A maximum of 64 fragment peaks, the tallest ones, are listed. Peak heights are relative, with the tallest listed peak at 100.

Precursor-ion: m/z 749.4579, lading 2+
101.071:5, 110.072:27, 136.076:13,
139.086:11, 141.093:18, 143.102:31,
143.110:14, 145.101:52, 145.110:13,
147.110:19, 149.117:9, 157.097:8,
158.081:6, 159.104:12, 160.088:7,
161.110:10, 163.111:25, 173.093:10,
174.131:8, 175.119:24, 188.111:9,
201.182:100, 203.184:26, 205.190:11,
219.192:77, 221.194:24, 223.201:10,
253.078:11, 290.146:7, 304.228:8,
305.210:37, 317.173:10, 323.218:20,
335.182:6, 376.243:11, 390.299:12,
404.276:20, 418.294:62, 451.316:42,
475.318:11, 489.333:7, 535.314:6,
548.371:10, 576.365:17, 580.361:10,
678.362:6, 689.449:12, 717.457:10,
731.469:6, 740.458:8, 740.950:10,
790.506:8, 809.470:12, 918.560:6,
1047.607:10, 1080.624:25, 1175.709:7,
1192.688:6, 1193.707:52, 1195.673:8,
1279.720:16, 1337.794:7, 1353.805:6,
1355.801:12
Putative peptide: [iTRAQ8plex]-LGTLTQEK[iTRAQ8plex]
Conf.: 0.99
Calculated monoisotopic mass: 1496.9024 Da
Mass error: -0.7 ppm
Matched intensity: 23%
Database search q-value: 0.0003
Protein match: Spectrin alpha chain (C7M84_018870, A0A3R7LUE4)
Protein's organism: Penaeus vannamei
Residues whose order the peaks leave open: none
Identified fragments: y1 +K[iTRAQ8plex] 451.316, y2 +E 580.361, y4 +TQ 809.470, y7 +GTL 1080.624, b1 +[iTRAQ8plex]-L 418.294, b2 +G 475.318, b3 +T 576.365, b4 +L 689.449, b5 +T 790.506, b6 +Q 918.560, b7 +E 1047.607, a1 390.299, a3 548.371, parent-H2O++ 740.458, parent-NH3++ 740.950, Q immonium 101.071

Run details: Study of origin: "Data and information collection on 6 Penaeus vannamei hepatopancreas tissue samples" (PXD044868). Species sampled: Penaeus vannamei. Sample conditions: material: hepatopancreas; treatment: white spot syndrome virus infection; time: 12 h post infection. Proteins were proteolysed with trypsin. The instrument used was Q Exactive HF.